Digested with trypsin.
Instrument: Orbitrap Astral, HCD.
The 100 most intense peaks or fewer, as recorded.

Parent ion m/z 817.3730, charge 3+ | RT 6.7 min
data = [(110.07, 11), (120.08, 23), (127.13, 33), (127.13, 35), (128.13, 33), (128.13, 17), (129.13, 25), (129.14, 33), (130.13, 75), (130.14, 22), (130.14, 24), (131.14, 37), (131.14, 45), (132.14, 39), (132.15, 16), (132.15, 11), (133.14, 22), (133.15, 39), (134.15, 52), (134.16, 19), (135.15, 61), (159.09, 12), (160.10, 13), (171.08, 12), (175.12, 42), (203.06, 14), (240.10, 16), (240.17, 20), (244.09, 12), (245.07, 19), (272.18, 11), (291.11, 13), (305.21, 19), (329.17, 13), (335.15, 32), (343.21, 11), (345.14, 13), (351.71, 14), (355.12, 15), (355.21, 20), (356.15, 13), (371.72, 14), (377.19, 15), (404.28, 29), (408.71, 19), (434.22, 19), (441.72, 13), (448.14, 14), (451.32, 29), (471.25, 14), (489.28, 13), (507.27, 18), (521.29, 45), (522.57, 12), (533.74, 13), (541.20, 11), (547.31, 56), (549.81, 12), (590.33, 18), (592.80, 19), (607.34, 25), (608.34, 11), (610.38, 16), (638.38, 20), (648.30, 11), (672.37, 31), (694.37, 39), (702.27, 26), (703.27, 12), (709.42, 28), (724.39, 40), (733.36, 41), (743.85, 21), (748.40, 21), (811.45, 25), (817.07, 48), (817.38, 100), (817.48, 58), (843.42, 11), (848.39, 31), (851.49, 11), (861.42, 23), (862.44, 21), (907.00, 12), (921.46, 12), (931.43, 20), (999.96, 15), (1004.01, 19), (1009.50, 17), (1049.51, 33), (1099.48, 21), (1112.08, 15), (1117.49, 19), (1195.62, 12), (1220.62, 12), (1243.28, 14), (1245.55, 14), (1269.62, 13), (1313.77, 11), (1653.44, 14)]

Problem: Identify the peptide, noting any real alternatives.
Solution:
* [TMTpro]-VSFASTDEQDAM[Oxidation]DGELVC[Carbamidomethyl]R - high, 99%

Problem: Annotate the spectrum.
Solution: 175.12 is y1 | 335.15 is y2 | 434.22 is y3 | 547.31 is y4 | 733.36 is y6 | 848.39 is y7 | 533.74 is y9++ | 404.28 is b1 | 638.38 is b3 | 709.42 is b4 | 1269.62 is b9 | 931.43 is y8-CH4SO | 1117.49 is y10-CH4SO | 1245.55 is y11-CH4SO | 817.38 is p+++ | 120.08 is F immonium | 305.21 is whole tag | 127.13 is tag reporter | 127.13 is tag reporter | 128.13 is tag reporter | 128.13 is tag reporter | 129.13 is tag reporter | 129.14 is tag reporter | 130.13 is tag reporter | 130.14 is tag reporter | 130.14 is tag reporter | 131.14 is tag reporter | 131.14 is tag reporter | 132.14 is tag reporter | 132.15 is tag reporter | 132.15 is tag reporter | 133.14 is tag reporter | 133.15 is tag reporter | 134.15 is tag reporter | 134.16 is tag reporter | 135.15 is tag reporter

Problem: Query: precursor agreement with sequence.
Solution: The deviation from the calculated m/z of 817.3760 is -3.7 ppm.

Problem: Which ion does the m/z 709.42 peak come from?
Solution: m/z 709.42 is identified as b4, representing the first 4 residues (VSFA), charge 1+.